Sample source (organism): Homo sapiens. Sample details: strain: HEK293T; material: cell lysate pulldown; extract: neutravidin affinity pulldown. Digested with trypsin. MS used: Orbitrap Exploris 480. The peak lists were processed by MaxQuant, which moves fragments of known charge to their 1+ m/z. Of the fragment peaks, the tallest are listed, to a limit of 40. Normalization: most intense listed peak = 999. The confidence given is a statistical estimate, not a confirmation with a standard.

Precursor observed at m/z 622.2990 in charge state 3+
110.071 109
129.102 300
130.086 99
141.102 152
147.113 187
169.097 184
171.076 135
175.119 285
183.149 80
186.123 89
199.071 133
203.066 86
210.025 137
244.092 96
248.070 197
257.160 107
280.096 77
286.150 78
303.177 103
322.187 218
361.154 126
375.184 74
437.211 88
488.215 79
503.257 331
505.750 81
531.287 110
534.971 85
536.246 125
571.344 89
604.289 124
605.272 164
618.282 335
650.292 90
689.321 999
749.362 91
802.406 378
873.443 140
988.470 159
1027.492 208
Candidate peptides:
* KQC(+47.98)KNVQDAIADAEQR (prob. 65%)
Measured neutral mass: 1863.875 Da
Labelled peaks:
  175.119 y(1) +R
  303.177 y(2) +Q
  503.257 y(4) +AE
  618.282 y(5) +D
  689.321 y(6) +A
  802.406 y(7) +I
  873.443 y(8) +A
  988.470 y(9) +D
  257.160 b(2) +KQ
  536.246 b(4) +C(+47.98)K
  650.292 b(5) +N
  749.362 b(6) +V
  375.184 b(6)++
  286.150 y(2)-NH3
  488.215 b(8)-NH3++
  244.092 int QD
  280.096 int C(+47.98)K